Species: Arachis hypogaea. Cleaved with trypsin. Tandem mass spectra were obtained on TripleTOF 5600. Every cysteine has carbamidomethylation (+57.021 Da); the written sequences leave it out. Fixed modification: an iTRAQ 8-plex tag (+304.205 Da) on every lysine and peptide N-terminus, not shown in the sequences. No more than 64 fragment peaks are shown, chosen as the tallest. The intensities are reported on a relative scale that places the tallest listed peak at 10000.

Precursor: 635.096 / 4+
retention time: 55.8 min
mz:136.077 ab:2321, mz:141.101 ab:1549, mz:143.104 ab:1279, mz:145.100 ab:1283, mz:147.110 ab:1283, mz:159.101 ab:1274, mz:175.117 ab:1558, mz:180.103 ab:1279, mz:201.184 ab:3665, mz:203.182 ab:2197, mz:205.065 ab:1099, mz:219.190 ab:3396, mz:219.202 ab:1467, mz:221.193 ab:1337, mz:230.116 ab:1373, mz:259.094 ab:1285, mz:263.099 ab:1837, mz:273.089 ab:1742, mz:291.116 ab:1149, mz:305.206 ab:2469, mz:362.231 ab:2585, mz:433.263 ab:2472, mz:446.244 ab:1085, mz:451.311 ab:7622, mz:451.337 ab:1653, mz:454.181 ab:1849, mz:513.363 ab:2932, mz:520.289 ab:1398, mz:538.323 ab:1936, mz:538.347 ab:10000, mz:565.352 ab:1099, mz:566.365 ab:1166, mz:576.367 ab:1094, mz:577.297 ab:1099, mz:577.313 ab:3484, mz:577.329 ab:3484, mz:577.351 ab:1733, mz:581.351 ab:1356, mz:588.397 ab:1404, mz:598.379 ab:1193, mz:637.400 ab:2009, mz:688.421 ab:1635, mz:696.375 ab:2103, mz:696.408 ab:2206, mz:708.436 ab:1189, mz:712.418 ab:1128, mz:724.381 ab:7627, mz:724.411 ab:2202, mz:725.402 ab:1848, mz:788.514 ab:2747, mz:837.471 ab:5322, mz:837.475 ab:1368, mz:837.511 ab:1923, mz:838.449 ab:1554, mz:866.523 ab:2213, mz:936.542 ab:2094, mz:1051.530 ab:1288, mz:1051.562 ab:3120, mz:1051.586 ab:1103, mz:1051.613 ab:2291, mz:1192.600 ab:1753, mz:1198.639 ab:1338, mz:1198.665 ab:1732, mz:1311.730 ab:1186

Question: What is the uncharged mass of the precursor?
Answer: Multiplying (m/z − 1.00728) by 4 gives a neutral mass of 2536.355 Da.

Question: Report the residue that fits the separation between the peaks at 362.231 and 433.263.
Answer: The interval measures 71.032 and matches alanine (A), residue mass 71.037.

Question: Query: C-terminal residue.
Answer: K, lysine.

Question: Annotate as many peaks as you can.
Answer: 451.311 is y1 | 538.347 is y2 | 866.523 is y6 | 362.231 is b1 | 433.263 is b2 | 577.329 is b4 | 724.381 is b5 | 837.475 is b6 | 936.542 is b7 | 1051.562 is b8 | 1198.639 is b9 | 1311.730 is b10

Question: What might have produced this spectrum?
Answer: GASGFLVDFLM(ox)GGVSAAVSK
Chance of being right: 99%
Alternatives: n/a

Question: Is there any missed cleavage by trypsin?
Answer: None.

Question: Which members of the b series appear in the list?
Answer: b1, b2, b4, b5, b6, b7, b8, b9 and b10.

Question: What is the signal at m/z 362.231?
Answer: m/z 362.231 is due to b1, that is, the first residue (G), charge 1+.

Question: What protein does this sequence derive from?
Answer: ADP/ATP translocase (Ahy_B08g093459, A0A444Y6B9), residues 67 to 86 (other genes whose proteins hold it: 1).